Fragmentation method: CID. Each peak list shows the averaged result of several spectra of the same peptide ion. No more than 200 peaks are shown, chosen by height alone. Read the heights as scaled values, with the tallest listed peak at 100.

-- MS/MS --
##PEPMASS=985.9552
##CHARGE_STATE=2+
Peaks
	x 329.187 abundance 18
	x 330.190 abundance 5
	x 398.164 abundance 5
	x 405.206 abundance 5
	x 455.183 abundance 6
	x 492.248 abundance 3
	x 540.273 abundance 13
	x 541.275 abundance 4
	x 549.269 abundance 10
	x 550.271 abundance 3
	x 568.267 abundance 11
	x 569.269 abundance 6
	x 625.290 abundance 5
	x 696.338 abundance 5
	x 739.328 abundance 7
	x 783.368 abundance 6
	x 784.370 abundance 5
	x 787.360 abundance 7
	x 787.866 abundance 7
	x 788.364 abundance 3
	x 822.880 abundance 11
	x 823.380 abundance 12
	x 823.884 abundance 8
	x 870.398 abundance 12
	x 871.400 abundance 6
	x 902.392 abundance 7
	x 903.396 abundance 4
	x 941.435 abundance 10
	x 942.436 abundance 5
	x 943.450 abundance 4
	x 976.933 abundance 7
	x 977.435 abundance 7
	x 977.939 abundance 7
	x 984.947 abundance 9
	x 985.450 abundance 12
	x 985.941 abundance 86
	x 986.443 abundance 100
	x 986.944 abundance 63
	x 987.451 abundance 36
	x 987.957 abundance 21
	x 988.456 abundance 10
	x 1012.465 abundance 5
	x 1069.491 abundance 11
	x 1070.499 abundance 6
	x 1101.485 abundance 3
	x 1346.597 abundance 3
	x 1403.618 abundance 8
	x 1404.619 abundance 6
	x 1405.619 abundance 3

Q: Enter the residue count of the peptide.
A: It has 20 residues.

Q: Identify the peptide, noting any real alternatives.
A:
1) YYAGLGGGYGAASSFGYPGR	secure

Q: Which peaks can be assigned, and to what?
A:
329.187: y3
330.190: y3 M+1
398.164: b3
405.206: internal-YAGL
455.183: b4
492.248: y4
540.273: a5
541.275: a5 M+1
549.269: y5
550.271: y5 M+1
568.267: b5
569.269: b5 M+1
625.290: b6
696.338: y6
739.328: b8
783.368: y7
784.370: y7 M+1
787.360: y17++
787.866: y17++ M+1
788.364: y17++ M+2
822.880: y18++
823.380: y18++ M+1
823.884: y18++ M+2
870.398: y8
871.400: y8 M+1
902.392: b9
903.396: b9 M+1
941.435: y9
942.436: y9 M+1
943.450: y9 M+2
976.933: p-H2O++
977.435: p-H2O++ M+1
977.939: p-H2O++ M+2
985.941: p++
986.443: p++ M+1
986.944: p++ M+2
987.451: p++ M+3
1012.465: y10
1069.491: y11
1070.499: y11 M+1
1101.485: b12
1346.597: y14
1403.618: y15
1404.619: y15 M+1
1405.619: y15 M+2

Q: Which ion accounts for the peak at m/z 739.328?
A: The peak at m/z 739.328 is b8: the first 8 residues (YYAGLGGG), charge 1+.